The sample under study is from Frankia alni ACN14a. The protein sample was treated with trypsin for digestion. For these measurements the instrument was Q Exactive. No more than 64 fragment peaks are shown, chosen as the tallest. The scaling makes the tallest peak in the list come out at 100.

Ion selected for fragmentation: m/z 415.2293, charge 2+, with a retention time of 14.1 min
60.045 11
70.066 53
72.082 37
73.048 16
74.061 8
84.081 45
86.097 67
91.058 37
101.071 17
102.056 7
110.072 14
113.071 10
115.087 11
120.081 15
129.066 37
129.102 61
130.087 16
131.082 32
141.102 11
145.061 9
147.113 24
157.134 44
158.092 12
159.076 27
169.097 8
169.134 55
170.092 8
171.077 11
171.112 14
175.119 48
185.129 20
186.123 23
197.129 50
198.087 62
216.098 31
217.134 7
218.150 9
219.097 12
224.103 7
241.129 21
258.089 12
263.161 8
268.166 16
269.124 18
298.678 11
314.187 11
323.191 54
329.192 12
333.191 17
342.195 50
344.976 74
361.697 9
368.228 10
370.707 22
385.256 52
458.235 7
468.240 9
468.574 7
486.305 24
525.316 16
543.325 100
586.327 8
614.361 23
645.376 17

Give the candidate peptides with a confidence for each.
1. AGSAGTPLR (confidence 0.99)

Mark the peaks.
60.045 → imm. S
70.066 → imm. P
74.061 → imm. T
86.097 → imm. L/I
101.071 → a2
129.066 → b2
131.082 → int SA-CO
145.061 → int GS
158.092 → y1-NH3
159.076 → int SA
175.119 → y1
198.087 → b3-H2O
216.098 → b3
263.161 → y5-H2O++
269.124 → b4-H2O
298.678 → y6-H2O++
342.195 → y7-H2O++
368.228 → y3-NH3
370.707 → y8-H2O++
385.256 → y3
486.305 → y4
525.316 → y5-H2O
543.325 → y5
614.361 → y6

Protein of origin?
Adenosine deaminase (add, Q0RRG2), residues 137 to 145.